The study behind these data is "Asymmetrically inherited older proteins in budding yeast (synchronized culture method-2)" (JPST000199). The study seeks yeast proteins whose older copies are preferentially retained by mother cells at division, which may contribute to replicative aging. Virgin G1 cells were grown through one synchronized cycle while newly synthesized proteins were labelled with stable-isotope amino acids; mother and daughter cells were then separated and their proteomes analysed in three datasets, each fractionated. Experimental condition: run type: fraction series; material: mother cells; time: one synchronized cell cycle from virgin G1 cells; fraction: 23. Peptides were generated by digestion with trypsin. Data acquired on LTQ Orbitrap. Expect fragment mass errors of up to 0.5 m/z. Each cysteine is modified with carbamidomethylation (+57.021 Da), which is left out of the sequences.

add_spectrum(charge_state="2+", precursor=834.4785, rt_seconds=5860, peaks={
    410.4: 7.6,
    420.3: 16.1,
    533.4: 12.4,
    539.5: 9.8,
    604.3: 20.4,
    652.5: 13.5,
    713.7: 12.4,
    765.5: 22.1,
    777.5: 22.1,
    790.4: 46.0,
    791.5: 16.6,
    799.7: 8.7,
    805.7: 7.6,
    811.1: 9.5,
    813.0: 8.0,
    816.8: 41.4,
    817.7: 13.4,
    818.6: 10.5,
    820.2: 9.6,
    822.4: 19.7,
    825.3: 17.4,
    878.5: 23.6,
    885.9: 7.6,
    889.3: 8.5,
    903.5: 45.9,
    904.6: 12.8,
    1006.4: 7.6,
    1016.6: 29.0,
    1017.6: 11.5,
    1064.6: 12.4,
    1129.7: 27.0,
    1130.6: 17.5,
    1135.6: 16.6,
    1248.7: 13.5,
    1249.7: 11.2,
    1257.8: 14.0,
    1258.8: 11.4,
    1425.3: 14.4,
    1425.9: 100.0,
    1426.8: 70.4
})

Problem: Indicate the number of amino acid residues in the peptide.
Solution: Peptide length = 16 residues.

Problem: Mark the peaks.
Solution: y4 at 420.3, y5 +L at 533.4, y6 +A at 604.3, y7 +W at 790.4, y8 +I at 903.5, y9 +I at 1016.6, y10 +L at 1129.7, y11 +Q at 1257.8, y13 +PA at 1425.9, y13^2+ at 713.7, y14^2+ +K at 777.5, b6 at 539.5, b7 +L at 652.5, b8 +I at 765.5, b9 +I at 878.5, b10 +W at 1064.6, b11 +A at 1135.6, b12 +L at 1248.7, y7 isotope at 791.5, y8 isotope at 904.6, y9 isotope at 1017.6, y10 isotope at 1130.6, b12 isotope at 1249.7, y11 isotope at 1258.8, y13 isotope at 1426.8

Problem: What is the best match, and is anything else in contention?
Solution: GGKPAQLIIWALSEGK
Est. probability: 99%

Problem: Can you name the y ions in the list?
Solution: y4, y5, y6, y7, y8, y9, y10, y11, y13 and y14.

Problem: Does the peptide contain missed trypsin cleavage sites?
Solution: Zero missed sites.

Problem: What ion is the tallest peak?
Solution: That peak, m/z 1425.9, is y13: the last 13 residues (PAQLIIWALSEGK), charge 1+.